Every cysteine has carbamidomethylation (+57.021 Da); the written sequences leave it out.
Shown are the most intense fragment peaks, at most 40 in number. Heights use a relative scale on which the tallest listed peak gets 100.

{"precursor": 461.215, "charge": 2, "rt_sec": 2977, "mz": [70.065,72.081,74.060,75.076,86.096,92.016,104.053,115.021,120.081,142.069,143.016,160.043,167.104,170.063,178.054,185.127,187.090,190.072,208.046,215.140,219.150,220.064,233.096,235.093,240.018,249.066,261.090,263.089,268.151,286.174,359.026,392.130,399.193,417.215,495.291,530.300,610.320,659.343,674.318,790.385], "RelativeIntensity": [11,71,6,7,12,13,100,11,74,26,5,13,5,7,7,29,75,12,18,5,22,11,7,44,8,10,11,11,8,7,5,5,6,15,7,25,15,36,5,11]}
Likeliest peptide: MMEIMTR(+10.01) [near certain, 99%]
Modifications: a heavy SILAC label on R7 | Monoisotopic mass: 920.4157 Da | Intensity explained: 39%
Peaks accounted for:
74.060,imm. T
86.096,imm. L/I
104.053,imm. M
185.127,y1
235.093,a2
263.089,b2
286.174,y2
392.130,b3
417.215,y3
530.300,y4
659.343,y5
790.385,y6

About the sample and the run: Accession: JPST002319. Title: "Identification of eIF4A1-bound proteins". The sample was sourced from Homo sapiens. Experimental condition: strain: HEK293; material: cells; extract: streptavidin pulldown; silac mix: light naive cells vs heavy SBP-tagged eIF4A1-expressing cells. Digestion protease: trypsin. Data acquired on Q Exactive.